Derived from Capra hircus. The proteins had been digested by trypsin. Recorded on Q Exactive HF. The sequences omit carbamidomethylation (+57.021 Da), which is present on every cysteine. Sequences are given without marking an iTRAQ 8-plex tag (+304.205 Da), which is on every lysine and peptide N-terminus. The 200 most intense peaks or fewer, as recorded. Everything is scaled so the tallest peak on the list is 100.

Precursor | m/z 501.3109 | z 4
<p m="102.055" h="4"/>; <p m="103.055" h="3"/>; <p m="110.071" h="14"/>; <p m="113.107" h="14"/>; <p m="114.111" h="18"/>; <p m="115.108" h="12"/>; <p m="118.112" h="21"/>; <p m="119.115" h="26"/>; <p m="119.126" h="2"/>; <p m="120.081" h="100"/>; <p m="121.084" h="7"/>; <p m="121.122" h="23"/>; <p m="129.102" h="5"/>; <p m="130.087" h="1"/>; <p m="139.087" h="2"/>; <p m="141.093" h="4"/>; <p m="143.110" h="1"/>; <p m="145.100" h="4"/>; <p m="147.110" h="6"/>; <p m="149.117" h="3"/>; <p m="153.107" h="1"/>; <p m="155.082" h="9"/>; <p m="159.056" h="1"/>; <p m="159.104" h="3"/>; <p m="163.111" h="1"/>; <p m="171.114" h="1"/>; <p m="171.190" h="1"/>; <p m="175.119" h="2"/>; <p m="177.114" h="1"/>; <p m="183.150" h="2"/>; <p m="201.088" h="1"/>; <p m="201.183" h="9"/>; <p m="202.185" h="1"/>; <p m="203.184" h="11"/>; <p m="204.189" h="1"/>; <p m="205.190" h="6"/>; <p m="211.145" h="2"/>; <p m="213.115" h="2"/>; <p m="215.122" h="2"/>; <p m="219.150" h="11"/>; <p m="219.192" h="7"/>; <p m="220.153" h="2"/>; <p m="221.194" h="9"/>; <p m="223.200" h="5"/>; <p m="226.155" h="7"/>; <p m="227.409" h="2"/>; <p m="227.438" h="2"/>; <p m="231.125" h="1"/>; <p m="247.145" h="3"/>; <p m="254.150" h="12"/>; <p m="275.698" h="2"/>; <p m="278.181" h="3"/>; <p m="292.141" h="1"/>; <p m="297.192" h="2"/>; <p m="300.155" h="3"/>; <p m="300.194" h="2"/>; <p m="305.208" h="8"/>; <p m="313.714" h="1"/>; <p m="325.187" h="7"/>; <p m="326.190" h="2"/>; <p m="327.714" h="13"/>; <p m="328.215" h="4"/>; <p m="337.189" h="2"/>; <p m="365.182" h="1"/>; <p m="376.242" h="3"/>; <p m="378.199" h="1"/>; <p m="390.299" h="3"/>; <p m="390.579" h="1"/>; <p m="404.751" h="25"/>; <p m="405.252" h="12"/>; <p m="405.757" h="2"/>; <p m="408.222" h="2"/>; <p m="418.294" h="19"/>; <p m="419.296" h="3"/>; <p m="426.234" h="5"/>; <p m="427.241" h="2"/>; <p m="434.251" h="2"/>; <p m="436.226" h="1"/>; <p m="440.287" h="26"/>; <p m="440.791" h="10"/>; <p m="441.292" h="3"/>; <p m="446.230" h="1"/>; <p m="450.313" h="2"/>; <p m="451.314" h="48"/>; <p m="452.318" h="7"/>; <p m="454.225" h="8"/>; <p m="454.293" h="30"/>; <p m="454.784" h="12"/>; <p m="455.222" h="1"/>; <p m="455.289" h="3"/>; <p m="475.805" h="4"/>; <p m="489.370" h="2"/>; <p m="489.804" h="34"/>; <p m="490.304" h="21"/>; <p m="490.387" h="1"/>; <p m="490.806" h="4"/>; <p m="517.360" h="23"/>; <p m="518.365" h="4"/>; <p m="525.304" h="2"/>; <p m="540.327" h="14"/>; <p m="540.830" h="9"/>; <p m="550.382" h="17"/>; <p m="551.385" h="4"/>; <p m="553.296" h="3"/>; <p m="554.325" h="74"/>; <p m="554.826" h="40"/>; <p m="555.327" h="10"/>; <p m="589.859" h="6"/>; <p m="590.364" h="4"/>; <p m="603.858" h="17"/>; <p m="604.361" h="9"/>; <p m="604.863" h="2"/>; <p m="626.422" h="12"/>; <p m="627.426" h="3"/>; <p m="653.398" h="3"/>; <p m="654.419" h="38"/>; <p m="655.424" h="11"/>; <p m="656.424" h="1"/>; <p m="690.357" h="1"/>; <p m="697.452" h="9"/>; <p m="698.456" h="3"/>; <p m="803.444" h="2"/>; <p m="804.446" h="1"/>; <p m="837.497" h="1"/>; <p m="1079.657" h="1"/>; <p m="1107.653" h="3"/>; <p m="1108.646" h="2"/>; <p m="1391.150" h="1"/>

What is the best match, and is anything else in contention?
LVHPGVAEVVFVK (prob. 99%)

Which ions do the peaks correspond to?
102.055 imm(E); 110.071 imm(H); 113.107 reporter ion; 114.111 reporter ion; 115.108 reporter ion; 118.112 reporter ion; 119.115 reporter ion; 121.122 reporter ion; 155.082 internal PG; 171.114 internal VA; 219.150 internal VF-CO; 220.153 internal VF-CO iso1; 247.145 internal VF; 254.150 internal PGV; 275.698 y2²⁺; 292.141 internal HPG; 300.155 internal VAE; 325.187 internal PGVA; 326.190 internal PGVA iso1; 327.714 b3²⁺; 328.215 b3²⁺ iso1; 376.242 b4²⁺; 390.299 a1; 404.751 b5²⁺; 405.252 b5²⁺ iso1; 405.757 b5²⁺ iso2; 418.294 b1; 419.296 b1 iso1; 451.314 y1; 452.318 y1 iso1; 454.225 internal PGVAE; 454.293 b6²⁺; 489.370 a2; 489.804 b7²⁺; 490.304 b7²⁺ iso1; 490.806 b7²⁺ iso2; 517.360 b2; 518.365 b2 iso1; 550.382 y2; 551.385 y2 iso1; 553.296 internal PGVAEV; 554.325 b8²⁺; 554.826 b8²⁺ iso1; 555.327 b8²⁺ iso2; 603.858 b9²⁺; 604.361 b9²⁺ iso1; 604.863 b9²⁺ iso2; 626.422 a3; 627.426 a3 iso1; 653.398 b10²⁺; 654.419 b3; 655.424 b3 iso1; 656.424 b3 iso2; 697.452 y3; 698.456 y3 iso1; 1107.653 b8